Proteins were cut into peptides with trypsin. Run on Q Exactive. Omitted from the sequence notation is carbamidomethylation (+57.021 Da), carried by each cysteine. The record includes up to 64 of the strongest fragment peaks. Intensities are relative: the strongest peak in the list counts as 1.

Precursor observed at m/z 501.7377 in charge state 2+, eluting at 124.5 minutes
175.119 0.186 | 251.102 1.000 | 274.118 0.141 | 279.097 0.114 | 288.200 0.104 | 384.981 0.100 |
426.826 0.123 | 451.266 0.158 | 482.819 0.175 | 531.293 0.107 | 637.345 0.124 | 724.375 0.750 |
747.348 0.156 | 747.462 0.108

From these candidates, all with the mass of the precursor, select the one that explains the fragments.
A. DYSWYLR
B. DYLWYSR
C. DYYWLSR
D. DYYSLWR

It's A: DYSWYLR. b and y ion matches: 6 for A, 3 for B, 3 for C and 3 for D.

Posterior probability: 99%
Explained peaks: 251.10 = a2+, 724.38 = y5+, 175.12 = y1+, 451.27 = y3+, 274.12 = internal SW, 637.35 = y4+, 279.10 = b2+, 288.20 = y2+